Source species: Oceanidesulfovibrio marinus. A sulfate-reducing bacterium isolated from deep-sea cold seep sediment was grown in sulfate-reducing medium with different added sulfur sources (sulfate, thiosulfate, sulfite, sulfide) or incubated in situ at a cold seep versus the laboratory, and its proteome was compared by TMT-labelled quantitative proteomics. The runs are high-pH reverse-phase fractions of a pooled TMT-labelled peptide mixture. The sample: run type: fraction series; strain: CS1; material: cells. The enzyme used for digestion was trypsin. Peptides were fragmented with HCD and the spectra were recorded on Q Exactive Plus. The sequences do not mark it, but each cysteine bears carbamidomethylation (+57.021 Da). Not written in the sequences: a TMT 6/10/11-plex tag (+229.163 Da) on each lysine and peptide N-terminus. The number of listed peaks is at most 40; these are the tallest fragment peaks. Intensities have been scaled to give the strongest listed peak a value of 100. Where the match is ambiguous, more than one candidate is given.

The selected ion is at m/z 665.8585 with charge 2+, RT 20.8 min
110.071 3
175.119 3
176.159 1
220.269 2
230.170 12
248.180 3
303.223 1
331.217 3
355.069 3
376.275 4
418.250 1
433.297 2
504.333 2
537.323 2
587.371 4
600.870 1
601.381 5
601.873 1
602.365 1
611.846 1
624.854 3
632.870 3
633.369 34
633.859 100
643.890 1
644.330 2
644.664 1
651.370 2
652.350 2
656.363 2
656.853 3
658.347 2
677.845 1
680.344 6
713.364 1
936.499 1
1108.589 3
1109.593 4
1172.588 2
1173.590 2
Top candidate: TSFDM(ox)AGK (90%)
Mods: oxidation on M5
Elemental formula: C52[13C]8H97N11[15N]2O18S
Mass error: +1.5 ppm
Intensity explained: 63%
Source protein: Aspartate carbamoyltransferase (pyrB, A0ABX6NJ78)
Residues: 67-74
Protein's organism: Oceanidesulfovibrio marinus
Order not shown by the fragments: F3-D4
Assignments: tag ion (230.170), a1 (303.223), b1 (331.217), y1 (376.275), b2 (418.250), y2 (433.297), y3 (504.333), a3 (537.323), y4-64 (587.371), p-64(2+) (633.859), y4 (651.370), a4 (652.350), p-18(2+) (656.853), b4 (680.344), y7-64 (936.499)